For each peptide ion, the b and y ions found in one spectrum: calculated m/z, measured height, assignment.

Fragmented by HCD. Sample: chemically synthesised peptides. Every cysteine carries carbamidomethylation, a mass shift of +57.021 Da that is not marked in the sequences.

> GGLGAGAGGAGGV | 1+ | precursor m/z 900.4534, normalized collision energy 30
<pre>
(118.086, 4.0) "y1",
(175.108, 6.0) "y2",
(228.134, 5.0) "b3",
(232.129, 27.0) "y3",
(285.156, 13.0) "b4",
(303.166, 20.0) "y4",
(356.193, 28.0) "b5",
(360.188, 23.0) "y5",
(413.214, 27.0) "b6",
(417.209, 78.0) "y6",
(484.251, 34.0) "b7",
(488.246, 45.0) "y7",
(541.273, 25.0) "b8",
(545.268, 100.0) "y8",
(598.294, 37.0) "b9",
(616.305, 29.0) "y9",
(669.331, 44.0) "b10",
(673.326, 48.0) "y10",
(726.353, 22.0) "b11",
(783.374, 15.0) "b12",
(786.410, 16.0) "y11",
(843.432, 4.0) "y12"
</pre>

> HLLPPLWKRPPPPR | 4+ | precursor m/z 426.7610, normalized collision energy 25
<pre>
(175.119, 2.0) "y1",
(231.147, 12.0) "b4^2+",
(251.150, 10.0) "b2",
(272.172, 2.0) "y2",
(279.674, 13.0) "b5^2+",
(282.169, 3.0) "y5^2+",
(345.207, 7.0) "y8^3+",
(360.219, 3.0) "y6^2+",
(364.234, 25.0) "b3",
(369.224, 2.0) "y3",
(381.238, 2.0) "b9^3+",
(415.252, 3.0) "y10^3+",
(424.267, 27.0) "y7^2+",
(429.255, 2.0) "b7^2+",
(447.603, 23.0) "y11^3+",
(461.287, 30.0) "b4",
(485.298, 5.0) "y12^3+",
(517.306, 100.0) "y8^2+",
(522.993, 2.0) "y13^3+",
(563.330, 6.0) "y5",
(573.848, 29.0) "y9^2+",
(622.375, 31.0) "y10^2+",
(670.901, 10.0) "y11^2+"
</pre>

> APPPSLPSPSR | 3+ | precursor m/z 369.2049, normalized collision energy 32
<pre>
(169.097, 96.5) "b2",
(175.119, 51.7) "y1",
(262.151, 17.2) "y2",
(266.150, 17.2) "b3",
(272.148, 6.9) "y5^2+",
(359.204, 27.6) "y3",
(420.732, 17.2) "y8^2+",
(446.236, 31.0) "y4",
(450.235, 17.2) "b5",
(469.259, 37.9) "y9^2+",
(543.289, 100.0) "y5",
(563.319, 10.3) "b6",
(656.373, 10.3) "y6",
(743.405, 41.4) "y7",
(840.457, 41.4) "y8"
</pre>

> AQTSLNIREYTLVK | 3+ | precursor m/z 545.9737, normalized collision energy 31
<pre>
(147.113, 12.0) "y1",
(200.103, 21.0) "b2",
(246.181, 7.0) "y2",
(301.151, 2.0) "b3",
(359.265, 2.0) "y3",
(454.764, 1.0) "y7^2+",
(511.306, 2.0) "y8^2+",
(568.327, 7.0) "y9^2+",
(623.376, 1.0) "y5",
(624.869, 8.0) "y10^2+",
(668.385, 25.0) "y11^2+",
(718.909, 100.0) "y12^2+",
(752.419, 1.0) "y6",
(782.938, 2.0) "y13^2+"
</pre>

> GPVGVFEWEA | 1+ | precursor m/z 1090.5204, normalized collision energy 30
<pre>
(155.081, 36.0) "b2",
(254.150, 78.0) "b3",
(311.171, 70.0) "b4",
(405.177, 22.0) "y3",
(410.240, 100.0) "b5",
(557.308, 52.0) "b6",
(686.351, 53.0) "b7",
(872.430, 42.0) "b8",
(1001.473, 38.0) "b9"
</pre>

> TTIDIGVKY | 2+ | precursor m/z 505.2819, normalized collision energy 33
<pre>
(182.081, 14.0) "y1",
(203.103, 75.0) "b2",
(310.176, 100.0) "y2",
(409.245, 12.0) "y3",
(431.214, 17.0) "b4",
(466.266, 37.0) "y4",
(579.350, 50.0) "y5",
(601.319, 4.0) "b6",
(694.377, 78.0) "y6",
(807.461, 82.0) "y7",
(908.509, 19.0) "y8"
</pre>

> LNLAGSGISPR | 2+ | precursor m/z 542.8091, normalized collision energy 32
<pre>
(175.119, 1.0) "y1",
(228.134, 81.0) "b2",
(272.172, 5.0) "y2",
(341.218, 20.0) "b3",
(359.204, 9.0) "y3",
(412.255, 2.0) "b4",
(429.246, 2.0) "y9^2+",
(472.288, 3.0) "y4",
(529.309, 14.0) "y5",
(616.341, 13.0) "y6",
(673.363, 100.0) "y7",
(744.400, 86.0) "y8",
(857.484, 48.0) "y9",
(971.527, 8.0) "y10"
</pre>

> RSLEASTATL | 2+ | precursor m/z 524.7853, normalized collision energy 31
<pre>
(132.102, 29.0) "y1",
(233.150, 51.0) "y2",
(279.156, 9.0) "b5^2+",
(459.238, 12.0) "b9^2+",
(486.267, 18.0) "b4",
(557.304, 12.0) "b5",
(644.336, 22.0) "b6",
(745.384, 59.0) "b7",
(816.421, 100.0) "b8",
(917.469, 30.0) "b9"
</pre>

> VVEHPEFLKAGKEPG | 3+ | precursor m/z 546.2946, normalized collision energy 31
<pre>
(173.092, 100.0) "y2",
(199.144, 34.5) "b2",
(302.135, 9.1) "y3",
(328.187, 7.3) "b3",
(343.695, 14.6) "y7^2+",
(400.237, 1.8) "y8^2+",
(419.708, 3.6) "b7^2+",
(465.246, 21.8) "b4",
(473.771, 5.5) "y9^2+",
(487.251, 12.7) "y5",
(538.293, 7.3) "y10^2+",
(540.298, 12.7) "b9^2+",
(558.288, 25.5) "y6",
(586.819, 63.6) "y11^2+",
(655.349, 34.5) "y12^2+",
(668.375, 10.9) "b12^2+",
(686.383, 18.2) "y7",
(691.341, 7.3) "b6",
(719.870, 56.3) "y13^2+",
(732.896, 18.2) "b13^2+",
(769.404, 21.8) "y14^2+",
(799.467, 3.6) "y8",
(838.409, 18.2) "b7",
(946.536, 3.6) "y9",
(951.493, 18.2) "b8",
(1172.631, 25.5) "y11"
</pre>